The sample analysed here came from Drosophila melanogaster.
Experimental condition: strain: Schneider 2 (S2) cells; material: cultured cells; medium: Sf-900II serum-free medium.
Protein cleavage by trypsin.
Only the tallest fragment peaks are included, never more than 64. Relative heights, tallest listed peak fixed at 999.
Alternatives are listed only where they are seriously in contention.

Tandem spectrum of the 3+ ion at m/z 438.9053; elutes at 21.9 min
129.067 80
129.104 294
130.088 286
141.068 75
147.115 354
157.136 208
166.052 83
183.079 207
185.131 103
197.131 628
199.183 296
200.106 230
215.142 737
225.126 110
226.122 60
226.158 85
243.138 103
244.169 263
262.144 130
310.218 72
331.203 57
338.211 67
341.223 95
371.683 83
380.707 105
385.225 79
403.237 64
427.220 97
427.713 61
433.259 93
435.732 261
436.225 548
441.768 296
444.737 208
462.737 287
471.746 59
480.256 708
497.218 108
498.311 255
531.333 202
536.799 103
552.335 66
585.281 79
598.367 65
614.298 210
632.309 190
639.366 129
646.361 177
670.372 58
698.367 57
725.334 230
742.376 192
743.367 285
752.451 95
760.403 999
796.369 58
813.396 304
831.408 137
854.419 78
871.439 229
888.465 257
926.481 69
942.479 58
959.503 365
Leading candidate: ELIAQNDRLDK (99%)
Modifications: none
Elemental formula: C55H95N17O20
Theoretical neutral mass: 1313.6939 Da
Precursor mass error: +0.1 ppm
Intensity explained: 55%
Precursor neutral mass: 1313.694 Da
Identified fragments: 129.10 (y1-H2O); 130.09 (y1-NH3); 147.12 (y1); 157.14 (internal-IA-CO); 185.13 (internal-IA); 200.11 (internal-AQ); 215.14 (a2); 225.13 (b2-H2O); 243.14 (b2); 262.14 (y2); 338.21 (b3-H2O); 380.71 (y6^2); 385.23 (internal-DRL); 435.73 (y7-H2O^2); 436.23 (y7-NH3^2); 444.74 (y7^2); 471.75 (y8-NH3^2); 480.26 (y8^2); 531.33 (y4); 536.80 (y9^2); 646.36 (y5); 760.40 (y6); 871.44 (y7-NH3); 888.47 (y7); 942.48 (y8-NH3); 959.50 (y8)